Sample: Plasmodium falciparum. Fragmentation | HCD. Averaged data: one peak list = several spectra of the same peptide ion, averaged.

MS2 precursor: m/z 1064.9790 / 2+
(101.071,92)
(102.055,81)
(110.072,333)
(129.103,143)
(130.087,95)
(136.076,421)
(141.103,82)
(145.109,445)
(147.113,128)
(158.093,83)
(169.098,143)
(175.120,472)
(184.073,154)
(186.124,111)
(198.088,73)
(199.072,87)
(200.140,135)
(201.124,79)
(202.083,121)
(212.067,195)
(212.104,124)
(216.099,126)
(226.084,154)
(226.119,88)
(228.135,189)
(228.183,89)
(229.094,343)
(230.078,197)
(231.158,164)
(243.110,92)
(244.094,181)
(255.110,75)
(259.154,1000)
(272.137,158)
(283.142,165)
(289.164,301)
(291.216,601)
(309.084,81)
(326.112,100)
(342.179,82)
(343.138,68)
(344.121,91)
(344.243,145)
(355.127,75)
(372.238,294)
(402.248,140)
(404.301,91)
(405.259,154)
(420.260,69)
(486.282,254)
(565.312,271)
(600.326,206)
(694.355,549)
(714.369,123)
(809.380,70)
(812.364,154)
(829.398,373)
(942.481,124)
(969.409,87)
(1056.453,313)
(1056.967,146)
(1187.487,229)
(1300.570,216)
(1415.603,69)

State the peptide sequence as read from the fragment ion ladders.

Converting the precursor at m/z 1064.9790 (2+) to neutral mass gives 2127.943 Da.

y ions, from the C-terminus, starting at water plus a proton (19.018):
y1 175.120: +156.102 = R
y2 289.164: +114.044 = N
y3 402.248: +113.084 = L/I
y4 565.312: +163.064 = Y
y5 694.355: +129.043 = E
y6 809.380: +115.025 = D
y? 969.409: +160.029 = tentatively C + G, order unknown
y? 1056.453: +87.044 = S
y? 1187.487: +131.034 = M
y? 1300.570: +113.083 = L/I
y? 1415.603: +115.033 = D
Mass difference, last y ion to MH+: 713.35 = a gap, left open

Beginning at a proton (1.007), read the b ions from the N-terminus:
b1 259.154: +258.147 = N with the terminal +144.10
b2 372.238: +113.084 = L/I
b3 486.282: +114.044 = N
b4 600.326: +114.044 = N
b5 714.369: +114.043 = N
b6 829.398: +115.029 = D
b7 942.481: +113.083 = L/I

Partial sequence: [+144.1021]-NLNNNDLMS[gap 160.029]DEYLNR. Mass does not tell L from I, so L stands for either.

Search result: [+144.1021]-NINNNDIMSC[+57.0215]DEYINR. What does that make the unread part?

C[+57.0215] weighs 160.031, for the gap of 160.029.
Its calculated mass is 2127.944 Da, and the precursor gives 2127.943.

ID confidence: 0.99
Peak annotations: {"imm. E": 102.06, "imm. Y": 136.08, "intact tag": 145.11, "y1-NH3": 158.09, "y1": 175.12, "int IN-CO": 200.14, "int ND-CO": 202.08, "int IN": 228.14, "int NN": 229.09, "int ND": 230.08, "a1": 231.16, "b1": 259.15, "y2-NH3": 272.14, "y2": 289.16, "int INN": 342.18, "int NNN": 343.14, "int NND": 344.12, "a2": 344.24, "b2": 372.24, "y3": 402.25, "b3": 486.28, "y4": 565.31, "b4": 600.33, "y5": 694.36, "b5": 714.37, "y6": 809.38, "b6-NH3": 812.36, "b6": 829.40, "b7": 942.48, "y7": 969.41, "y8": 1056.45, "y9": 1187.49, "y10": 1300.57, "y11": 1415.60}